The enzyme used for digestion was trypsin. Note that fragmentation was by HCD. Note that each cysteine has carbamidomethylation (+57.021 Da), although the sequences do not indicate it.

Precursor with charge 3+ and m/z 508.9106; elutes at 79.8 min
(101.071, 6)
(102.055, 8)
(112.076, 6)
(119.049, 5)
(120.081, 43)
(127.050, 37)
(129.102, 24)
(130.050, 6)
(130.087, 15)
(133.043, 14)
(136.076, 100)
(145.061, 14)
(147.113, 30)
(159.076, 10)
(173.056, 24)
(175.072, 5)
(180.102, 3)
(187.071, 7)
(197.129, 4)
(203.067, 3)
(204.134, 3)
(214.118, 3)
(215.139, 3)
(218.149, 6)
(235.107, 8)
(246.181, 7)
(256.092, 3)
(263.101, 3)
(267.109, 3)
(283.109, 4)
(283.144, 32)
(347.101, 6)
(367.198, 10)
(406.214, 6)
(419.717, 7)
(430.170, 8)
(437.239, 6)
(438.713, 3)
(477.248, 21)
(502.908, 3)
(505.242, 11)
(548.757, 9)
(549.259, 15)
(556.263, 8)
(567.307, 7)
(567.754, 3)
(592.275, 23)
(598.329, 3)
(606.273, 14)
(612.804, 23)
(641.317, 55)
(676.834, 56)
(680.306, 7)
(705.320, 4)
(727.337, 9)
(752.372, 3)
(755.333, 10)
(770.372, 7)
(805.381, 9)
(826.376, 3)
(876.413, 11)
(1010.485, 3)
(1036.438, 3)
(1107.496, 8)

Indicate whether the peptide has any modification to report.
Negative.

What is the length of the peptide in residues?
The peptide has 14 residues.

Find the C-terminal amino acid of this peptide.
Lysine, written K.

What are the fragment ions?
102.055: imm(E)
129.102: y1-H2O
130.087: y1-NH3
133.043: imm(C(cam))
136.076: imm(Y)
145.061: a2
147.113: y1
159.076: internal-DA-CO
173.056: b2
187.071: internal-DA
235.107: internal-AY
246.181: y2
347.101: internal-DAC
406.214: y3
477.248: y4
502.908: prec-H2O 3+
556.263: y9 2+
592.275: y5
612.804: y10 2+
641.317: y11 2+
676.834: y12 2+
752.372: b8-H2O
755.333: y6
770.372: b8
826.376: y7

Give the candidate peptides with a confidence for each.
{"GDAGLREAYDACVK": 0.99}

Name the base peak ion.
The signal at m/z 136.076 corresponds to imm(Y), namely the immonium ion of tyrosine.